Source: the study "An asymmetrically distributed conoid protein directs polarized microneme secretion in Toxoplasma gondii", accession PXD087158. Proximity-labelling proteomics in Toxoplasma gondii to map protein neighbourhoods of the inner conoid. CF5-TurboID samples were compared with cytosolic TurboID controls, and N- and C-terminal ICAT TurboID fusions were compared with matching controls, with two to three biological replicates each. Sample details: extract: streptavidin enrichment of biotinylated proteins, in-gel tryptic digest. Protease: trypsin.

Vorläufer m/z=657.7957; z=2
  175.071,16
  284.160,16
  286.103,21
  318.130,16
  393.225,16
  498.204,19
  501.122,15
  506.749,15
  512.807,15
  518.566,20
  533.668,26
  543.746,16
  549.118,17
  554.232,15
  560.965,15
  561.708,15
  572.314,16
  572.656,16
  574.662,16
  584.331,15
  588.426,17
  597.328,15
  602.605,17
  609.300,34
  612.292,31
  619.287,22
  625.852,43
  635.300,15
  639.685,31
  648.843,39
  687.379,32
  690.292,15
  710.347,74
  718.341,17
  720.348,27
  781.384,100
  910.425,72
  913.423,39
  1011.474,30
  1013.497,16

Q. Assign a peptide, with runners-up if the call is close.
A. SSETEATSEFAR (0.99)

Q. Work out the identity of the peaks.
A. 175.071 = b2, 286.103 = b3-H2O, 318.130 = int(SET), 393.225 = y3, 609.300 = y5, 710.347 = y6, 781.384 = y7, 910.425 = y8, 1011.474 = y9

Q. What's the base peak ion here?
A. The ion observed at m/z 781.384 is y7. It represents the last 7 residues (ATSEFAR), charge 1+.